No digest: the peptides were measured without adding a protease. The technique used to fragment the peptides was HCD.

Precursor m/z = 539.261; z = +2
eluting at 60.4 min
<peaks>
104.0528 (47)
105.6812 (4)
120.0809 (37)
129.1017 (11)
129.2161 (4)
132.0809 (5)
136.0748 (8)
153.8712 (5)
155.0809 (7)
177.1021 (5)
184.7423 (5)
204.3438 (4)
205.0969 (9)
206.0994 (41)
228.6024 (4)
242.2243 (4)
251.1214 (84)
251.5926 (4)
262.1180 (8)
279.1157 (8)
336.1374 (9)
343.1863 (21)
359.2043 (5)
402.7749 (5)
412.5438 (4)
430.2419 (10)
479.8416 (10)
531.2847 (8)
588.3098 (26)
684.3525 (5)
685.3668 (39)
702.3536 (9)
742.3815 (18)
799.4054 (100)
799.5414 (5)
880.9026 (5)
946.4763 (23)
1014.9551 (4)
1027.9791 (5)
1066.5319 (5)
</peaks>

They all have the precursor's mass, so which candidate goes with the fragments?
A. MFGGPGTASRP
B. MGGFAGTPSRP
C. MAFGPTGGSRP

(A)

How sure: 99%
Annotated peaks:
immonium M: 104.0528
immonium F: 120.0809
internal GP: 155.0809
internal FG-CO: 177.1021
internal FG: 205.0969
a2: 251.1214
internal FGG: 262.1180
b2: 279.1157
b3: 336.1374
y7++: 343.1863
y3: 359.2043
y4: 430.2419
y5: 531.2847
y6: 588.3098
y7: 685.3668
y8: 742.3815
y9: 799.4054
y10: 946.4763